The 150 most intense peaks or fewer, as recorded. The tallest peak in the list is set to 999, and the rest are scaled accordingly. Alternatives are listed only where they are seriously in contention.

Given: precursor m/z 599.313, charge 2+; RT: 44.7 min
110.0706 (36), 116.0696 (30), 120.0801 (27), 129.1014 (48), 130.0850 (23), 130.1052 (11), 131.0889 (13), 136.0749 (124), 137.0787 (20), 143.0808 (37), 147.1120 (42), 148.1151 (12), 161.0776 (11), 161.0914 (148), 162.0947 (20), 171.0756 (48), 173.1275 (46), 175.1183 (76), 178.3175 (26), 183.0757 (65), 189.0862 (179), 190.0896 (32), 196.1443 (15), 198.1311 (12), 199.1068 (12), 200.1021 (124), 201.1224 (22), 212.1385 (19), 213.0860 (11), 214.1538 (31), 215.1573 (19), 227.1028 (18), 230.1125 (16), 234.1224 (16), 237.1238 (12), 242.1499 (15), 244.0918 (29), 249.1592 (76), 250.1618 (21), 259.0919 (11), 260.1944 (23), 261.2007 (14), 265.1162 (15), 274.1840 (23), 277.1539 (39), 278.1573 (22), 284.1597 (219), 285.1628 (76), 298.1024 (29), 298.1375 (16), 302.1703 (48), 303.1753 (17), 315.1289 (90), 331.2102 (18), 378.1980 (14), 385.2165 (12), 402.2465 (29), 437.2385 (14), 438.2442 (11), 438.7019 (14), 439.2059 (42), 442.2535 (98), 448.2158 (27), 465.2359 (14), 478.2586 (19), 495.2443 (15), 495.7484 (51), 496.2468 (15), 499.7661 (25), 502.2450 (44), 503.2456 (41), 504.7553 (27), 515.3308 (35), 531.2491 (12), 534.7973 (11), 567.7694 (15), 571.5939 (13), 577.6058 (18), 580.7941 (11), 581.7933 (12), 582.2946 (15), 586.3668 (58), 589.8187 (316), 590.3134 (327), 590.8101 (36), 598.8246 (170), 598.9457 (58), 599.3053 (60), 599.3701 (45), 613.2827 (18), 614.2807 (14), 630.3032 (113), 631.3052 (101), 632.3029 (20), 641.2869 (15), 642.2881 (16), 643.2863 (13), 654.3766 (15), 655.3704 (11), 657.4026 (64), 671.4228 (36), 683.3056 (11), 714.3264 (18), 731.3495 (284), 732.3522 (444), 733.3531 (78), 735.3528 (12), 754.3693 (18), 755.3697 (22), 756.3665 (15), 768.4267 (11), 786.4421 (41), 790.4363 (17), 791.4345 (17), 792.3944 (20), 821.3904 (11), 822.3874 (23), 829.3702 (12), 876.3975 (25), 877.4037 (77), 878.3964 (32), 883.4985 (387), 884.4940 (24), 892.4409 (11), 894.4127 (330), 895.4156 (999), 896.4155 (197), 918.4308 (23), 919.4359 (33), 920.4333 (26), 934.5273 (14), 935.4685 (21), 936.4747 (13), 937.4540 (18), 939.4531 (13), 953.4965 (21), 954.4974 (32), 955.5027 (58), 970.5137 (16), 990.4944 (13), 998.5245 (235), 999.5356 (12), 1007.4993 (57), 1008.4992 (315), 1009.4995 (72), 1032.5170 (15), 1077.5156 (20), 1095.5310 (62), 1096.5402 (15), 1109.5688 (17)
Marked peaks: y1 +R 175.1183 | y2 +V 274.1840 | y3 +G 331.2102 | y4 +A 402.2465 | y5 +L 515.3308 | y6 +A 586.3668 | y7 +A 657.4026 | y8 +E 786.4421 | y9 +P 883.4985 | y9 2+ 442.2535 | y10 +D 998.5245 | y10 2+ 499.7661 | b2 +AQ 200.1021 | b3 +D 315.1289 | b7 683.3056 | y4-NH3 385.2165 | y8-H2O 768.4267 | y11-NH3 1109.5688 | b2-NH3 183.0757 | b3-NH3 298.1024 | parent-H2O 2+ 590.3134 | LAG internal 242.1499 | PEA internal 298.1375 | parent-H2O 2+ iso1 590.8101 | y9 iso1 884.4940 | y10 iso1 999.5356
Hits:
#1 AQDPEAALAGVR - firm
PTMs: none
Share of listed intensity explained: 22%
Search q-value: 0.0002
Organism: Rhodotorula toruloides
Precursor neutral mass: 1196.611 Da

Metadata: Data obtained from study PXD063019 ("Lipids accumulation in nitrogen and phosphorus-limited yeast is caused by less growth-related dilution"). Species in the dataset: Yarrowia lipolytica and Rhodotorula toruloides. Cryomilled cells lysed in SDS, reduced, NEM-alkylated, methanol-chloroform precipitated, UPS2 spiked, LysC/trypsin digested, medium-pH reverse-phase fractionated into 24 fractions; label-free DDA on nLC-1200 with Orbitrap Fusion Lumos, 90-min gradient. Recorded for this sample: strain: IFO0880; material: cells; method: label-free data-dependent acquisition, Orbitrap Fusion Lumos. Digestion enzyme: trypsin. Ions fragmented via HCD.